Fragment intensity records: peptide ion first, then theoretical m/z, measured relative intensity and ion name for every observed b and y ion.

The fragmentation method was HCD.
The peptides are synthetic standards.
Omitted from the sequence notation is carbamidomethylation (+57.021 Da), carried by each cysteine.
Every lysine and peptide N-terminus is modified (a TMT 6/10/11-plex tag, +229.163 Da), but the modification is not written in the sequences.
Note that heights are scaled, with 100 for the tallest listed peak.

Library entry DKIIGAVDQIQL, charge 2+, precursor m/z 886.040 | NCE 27
260.160: 13 (y2+) | 345.197: 7 (b1+) | 373.245: 5 (y3+)
501.303: 3 (y4+) | 528.845: 3 (b6++) | 578.379: 9 (b7++)
616.330: 1 (y5+) | 635.892: 45 (b8++) | 699.922: 74 (b9++)
702.455: 1 (b2+) | 756.464: 100 (b10++) | 815.539: 4 (b3+)
820.493: 97 (b11++) | 843.457: 2 (y8+) | 928.623: 7 (b4+)
956.541: 1 (y9+) | 985.645: 2 (b5+) | 1056.682: 3 (b6+)
1155.750: 6 (b7+) | 1270.777: 6 (b8+) | 1398.836: 7 (b9+)
1426.883: 2 (y11+) | 1511.920: 9 (b10+)

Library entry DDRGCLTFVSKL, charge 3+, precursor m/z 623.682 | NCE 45
132.102: 4 (y1+) | 308.666: 12 (b3++) | 337.177: 15 (b4++)
345.197: 100 (b1+) | 417.192: 14 (b5++) | 460.224: 47 (b2+)
473.734: 8 (b6++) | 489.360: 26 (y2+) | 524.258: 30 (b7++)
576.392: 70 (y3+) | 597.792: 26 (b8++) | 647.327: 8 (b9++)
673.347: 9 (b4+) | 675.460: 35 (y4+) | 690.843: 6 (b10++)
705.410: 5 (y10++) | 762.924: 7 (y11++) | 822.529: 14 (y5+)
833.377: 4 (b5+) | 923.576: 8 (y6+) | 946.461: 5 (b6+)
1047.509: 4 (b7+) | 1194.578: 7 (b8+) | 1253.713: 3 (y9+)
1293.646: 4 (b9+) | 1380.678: 3 (b10+)

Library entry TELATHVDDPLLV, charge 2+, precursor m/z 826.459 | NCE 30
231.170: 3 (y2+) | 441.307: 8 (y4+) | 441.748: 17 (b6++)
460.260: 2 (b2+) | 491.282: 11 (b7++) | 548.795: 15 (b8++)
573.345: 2 (b3+) | 606.309: 100 (b9++) | 644.382: 5 (b4+)
654.835: 49 (b10++) | 711.377: 60 (b11++) | 745.429: 11 (b5+)
767.919: 17 (b12++) | 882.488: 7 (b6+) | 981.557: 4 (b7+)
1096.584: 4 (b8+) | 1211.611: 14 (b9+)

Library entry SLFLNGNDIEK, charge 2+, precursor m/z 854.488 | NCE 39
317.202: 94 (b1+) | 376.276: 84 (y1+) | 430.286: 100 (b2+)
505.318: 40 (y2+) | 577.355: 97 (b3+) | 618.402: 59 (y3+)
690.439: 35 (b4+) | 733.429: 12 (y4+) | 804.482: 21 (b5+)
847.472: 7 (y5+) | 861.503: 6 (b6+) | 904.494: 23 (y6+)
975.546: 6 (b7+) | 1018.537: 24 (y7+) | 1090.573: 33 (b8+)
1131.621: 17 (y8+) | 1203.657: 6 (b9+) | 1278.689: 11 (y9+)
1332.700: 7 (b10+) | 1391.773: 5 (y10+)

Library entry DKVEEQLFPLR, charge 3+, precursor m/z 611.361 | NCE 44
175.119: 86 (y1+) | 193.132: 2 (y3++) | 288.203: 3 (y2+)
345.197: 33 (b1+) | 351.731: 13 (b2++) | 385.256: 33 (y3+)
401.265: 14 (b3++) | 465.787: 35 (b4++) | 530.308: 65 (b5++)
532.324: 16 (y4+) | 594.337: 100 (b6++) | 645.408: 13 (y5+)
650.879: 19 (b7++) | 702.455: 3 (b2+) | 724.414: 3 (b8++)
744.443: 7 (y10++) | 773.467: 16 (y6+) | 902.509: 15 (y7+)
930.566: 3 (b4+) | 1031.552: 12 (y8+) | 1059.609: 5 (b5+)
1130.620: 4 (y9+) | 1187.667: 3 (b6+)

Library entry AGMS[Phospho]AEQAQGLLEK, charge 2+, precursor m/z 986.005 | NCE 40
301.207: 39 (b1+) | 358.229: 52 (b2+) | 376.276: 100 (y1+)
489.269: 27 (b3+) | 505.318: 38 (y2+) | 618.402: 32 (y3+)
731.486: 8 (y4+) | 788.508: 30 (y5+) | 916.567: 10 (y6+)
987.604: 12 (y7+) | 1115.662: 5 (y8+) | 1315.742: 3 (y10+)

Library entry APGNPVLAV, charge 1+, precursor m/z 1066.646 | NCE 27
301.207: 50 (b1+) | 302.207: 2 (y3+) | 398.260: 4 (b2+)
455.282: 8 (b3+) | 498.329: 18 (y5+) | 569.324: 98 (b4+)
612.372: 2 (y6+) | 666.377: 9 (b5+) | 765.446: 61 (b6+)
766.446: 100 (y8+) | 878.530: 68 (b7+) | 949.567: 52 (b8+)

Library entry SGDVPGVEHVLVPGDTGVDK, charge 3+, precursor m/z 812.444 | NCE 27
376.276: 10 (y1+) | 489.251: 6 (b3+) | 491.303: 3 (y2+)
509.274: 12 (y8++) | 554.285: 61 (b9++) | 558.809: 2 (y9++)
588.319: 5 (b4+) | 603.819: 81 (b10++) | 647.393: 3 (y4+)
660.361: 100 (b11++) | 709.896: 87 (b12++) | 733.414: 2 (y12++)
742.393: 1 (b6+) | 748.440: 7 (y5+) | 841.462: 2 (b7+)
844.446: 1 (b15++) | 863.467: 2 (y6+) | 920.489: 3 (y7+)
970.504: 9 (b8+) | 1017.541: 66 (y8+) | 1107.563: 1 (b9+)
1116.610: 7 (y9+) | 1229.694: 7 (y10+) | 1328.762: 1 (y11+)
1418.784: 1 (b12+)

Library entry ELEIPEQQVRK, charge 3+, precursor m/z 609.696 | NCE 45
316.226: 1 (y3++) | 359.213: 38 (b1+) | 376.276: 26 (y1+)
380.256: 1 (y4++) | 444.285: 15 (y5++) | 472.297: 27 (b2+)
532.377: 2 (y2+) | 557.333: 13 (y7++) | 601.339: 100 (b3+)
613.875: 5 (y8++) | 631.445: 2 (y3+) | 678.396: 2 (y9++)
714.424: 37 (b4+) | 734.938: 2 (y10++) | 759.504: 2 (y4+)
811.476: 1 (b5+) | 887.562: 5 (y5+) | 940.519: 9 (b6+)
1016.605: 3 (y6+) | 1068.578: 3 (b7+) | 1113.658: 33 (y7+)
1226.742: 4 (y8+) | 1295.704: 2 (b9+) | 1355.784: 2 (y9+)
1468.869: 1 (y10+)

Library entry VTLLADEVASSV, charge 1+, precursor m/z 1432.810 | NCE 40
329.239: 63 (b1+) | 430.286: 100 (b2+) | 543.370: 71 (b3+)
656.454: 37 (b4+) | 727.492: 13 (b5+) | 842.518: 42 (b6+)
971.561: 14 (b7+) | 1070.630: 1 (b8+)

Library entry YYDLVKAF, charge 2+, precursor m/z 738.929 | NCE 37
393.234: 34 (b1+) | 556.297: 14 (b2+) | 594.381: 37 (y3+)
620.871: 47 (b6++) | 656.389: 25 (b7++) | 671.324: 100 (b3+)
693.450: 19 (y4+) | 784.408: 45 (b4+) | 806.534: 42 (y5+)
883.476: 41 (b5+) | 921.561: 16 (y6+) | 1084.624: 35 (y7+)

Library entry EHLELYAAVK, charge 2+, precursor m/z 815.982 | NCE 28
359.213: 79 (b1+) | 376.276: 94 (y1+) | 496.272: 47 (b2+)
546.381: 83 (y3+) | 609.356: 43 (b3+) | 617.418: 56 (y4+)
636.879: 31 (y9++) | 738.398: 100 (b4+) | 780.482: 79 (y5+)
851.482: 72 (b5+) | 893.566: 55 (y6+) | 1014.546: 58 (b6+)
1022.608: 54 (y7+) | 1085.583: 33 (b7+) | 1135.692: 38 (y8+)
1156.620: 35 (b8+) | 1255.688: 54 (b9+) | 1272.751: 38 (y9+)

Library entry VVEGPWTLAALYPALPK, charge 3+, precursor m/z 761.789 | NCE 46
237.168: 2 (y2++) | 329.239: 12 (b1+) | 376.276: 18 (y1+)
428.307: 14 (b2+) | 473.328: 100 (y2+) | 557.350: 24 (b3+)
586.413: 10 (y3+) | 614.371: 48 (b4+) | 657.450: 4 (y4+)
711.424: 3 (b5+) | 754.502: 14 (y5+) | 897.503: 12 (b6+)
998.551: 12 (b7+) | 1111.635: 2 (b8+) | 1182.672: 2 (b9+)